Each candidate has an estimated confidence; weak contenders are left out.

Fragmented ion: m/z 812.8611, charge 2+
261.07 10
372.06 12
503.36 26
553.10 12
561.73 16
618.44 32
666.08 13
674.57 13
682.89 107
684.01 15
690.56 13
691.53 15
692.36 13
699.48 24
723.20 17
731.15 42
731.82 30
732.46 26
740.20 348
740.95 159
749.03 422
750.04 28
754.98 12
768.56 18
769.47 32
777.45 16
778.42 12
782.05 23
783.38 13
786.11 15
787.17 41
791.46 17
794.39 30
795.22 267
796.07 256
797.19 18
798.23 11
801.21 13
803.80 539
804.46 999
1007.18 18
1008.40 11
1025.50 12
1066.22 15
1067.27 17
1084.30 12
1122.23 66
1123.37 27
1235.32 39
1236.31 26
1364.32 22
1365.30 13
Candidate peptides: {"KDDEENYLDLFSH": "secure, 98%"}
Molecular formula: C71H101N17O27
Mass error: +1.5 ppm
Termini: one end was not made by the enzyme
Stretches of unproven order: D2-D9, F11-H13
Interpreted peaks: 503.36: y4; 749.03: y12++; 1122.23: b9; 1235.32: b10; 803.80: parent-H2O++; 1123.37: b9 isotope; 1236.31: b10 isotope

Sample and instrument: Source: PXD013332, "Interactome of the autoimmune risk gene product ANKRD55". The sample originates from Homo sapiens. Experimental condition: strain: HEK293; material: cells; genotype: overexpression of FLAG-ANKRD55 isoform 001; extract: total protein extract, FLAG immunoprecipitate; method: nanoLC-MS/MS, LTQ Orbitrap XL, DDA CID. The digest was prepared with trypsin. MS2 fragmentation method: CID. Fragments were measured at unit resolution, so match them within 0.5 m/z.